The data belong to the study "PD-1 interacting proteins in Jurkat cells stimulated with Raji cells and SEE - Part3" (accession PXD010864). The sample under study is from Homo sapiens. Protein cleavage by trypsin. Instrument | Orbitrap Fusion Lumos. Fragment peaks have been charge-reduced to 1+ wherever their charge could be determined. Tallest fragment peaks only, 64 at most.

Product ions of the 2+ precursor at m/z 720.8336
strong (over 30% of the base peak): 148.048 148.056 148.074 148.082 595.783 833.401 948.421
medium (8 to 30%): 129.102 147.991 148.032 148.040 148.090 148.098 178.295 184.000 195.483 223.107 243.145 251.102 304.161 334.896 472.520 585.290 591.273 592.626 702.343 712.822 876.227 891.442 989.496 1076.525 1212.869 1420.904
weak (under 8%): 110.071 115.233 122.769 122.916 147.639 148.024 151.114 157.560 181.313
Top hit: SYNKDLESAEER
Match probability: 99%
Modifications: none; Calculated mass: 1439.6529 Da; Share of listed intensity explained: 33%; Source protein: 26S proteasome non-ATPase regulatory subunit 3 (PSMD3, O43242); Protein positions: 500-511; Order not fixed by the main ion series: S1-Y2, L6-E7, S8-E10, E11-R12
Ion assignments: a2 223.107 | b2 251.102 | y2 304.161 | y5 591.273 | y10(2+) 595.783 | y7 833.401 | y8 948.421 | y9 1076.525